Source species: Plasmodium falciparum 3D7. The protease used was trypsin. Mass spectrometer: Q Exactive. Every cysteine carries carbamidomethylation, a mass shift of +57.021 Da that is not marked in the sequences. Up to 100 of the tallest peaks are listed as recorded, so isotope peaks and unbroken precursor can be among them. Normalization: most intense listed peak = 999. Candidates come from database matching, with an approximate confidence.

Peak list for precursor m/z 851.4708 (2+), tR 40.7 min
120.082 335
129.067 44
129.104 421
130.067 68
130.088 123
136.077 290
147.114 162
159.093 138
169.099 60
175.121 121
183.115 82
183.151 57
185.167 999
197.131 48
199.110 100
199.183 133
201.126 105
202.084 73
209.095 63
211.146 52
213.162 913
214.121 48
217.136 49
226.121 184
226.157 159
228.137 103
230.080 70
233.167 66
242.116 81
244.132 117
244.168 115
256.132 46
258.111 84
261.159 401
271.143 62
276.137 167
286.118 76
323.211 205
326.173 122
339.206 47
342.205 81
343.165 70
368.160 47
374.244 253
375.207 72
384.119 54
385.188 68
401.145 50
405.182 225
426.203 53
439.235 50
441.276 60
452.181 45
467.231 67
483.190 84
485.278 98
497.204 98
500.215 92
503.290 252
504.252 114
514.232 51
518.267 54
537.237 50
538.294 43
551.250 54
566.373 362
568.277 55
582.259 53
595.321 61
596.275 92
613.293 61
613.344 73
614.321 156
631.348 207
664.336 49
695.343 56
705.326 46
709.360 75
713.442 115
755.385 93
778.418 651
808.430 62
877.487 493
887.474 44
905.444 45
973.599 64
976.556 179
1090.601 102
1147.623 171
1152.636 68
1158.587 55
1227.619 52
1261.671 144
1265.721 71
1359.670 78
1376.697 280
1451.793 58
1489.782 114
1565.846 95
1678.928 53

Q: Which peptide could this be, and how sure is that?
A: VLLDNGNVVFQELNK (90%)

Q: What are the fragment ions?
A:
mz,ion
120.08,imm. F
129.10,y1-H2O
130.09,y1-NH3
147.11,y1
185.17,a2
202.08,internal DN-CO
213.16,b2
214.12,internal NV
228.14,internal LN
230.08,internal DN
244.13,y2-NH3
258.11,internal QE
261.16,y2
271.14,internal GNV
276.14,internal FQ
286.12,internal NGN
342.21,internal LLD
343.17,internal LDN
374.24,y3
375.21,internal VFQ
385.19,internal NGNV
401.15,internal DNGN
405.18,internal FQE
441.28,b4
485.28,y4-H2O
503.29,y4
504.25,internal VFQE
518.27,internal FQEL
538.29,b5-NH3
595.32,b6-NH3
614.32,y5-NH3
631.35,y5
709.36,b7-NH3
778.42,y6
808.43,b8-NH3
877.49,y7
976.56,y8
1090.60,y9
1147.62,y10
1261.67,y11
1359.67,y12-NH3
1376.70,y12
1489.78,y13

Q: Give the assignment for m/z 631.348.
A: The ion at m/z 631.348 is y5, corresponding to the last 5 residues (QELNK), charge 1+.

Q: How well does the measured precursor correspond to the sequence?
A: Calculation gives m/z 851.4621, hence an error of +10.2 ppm.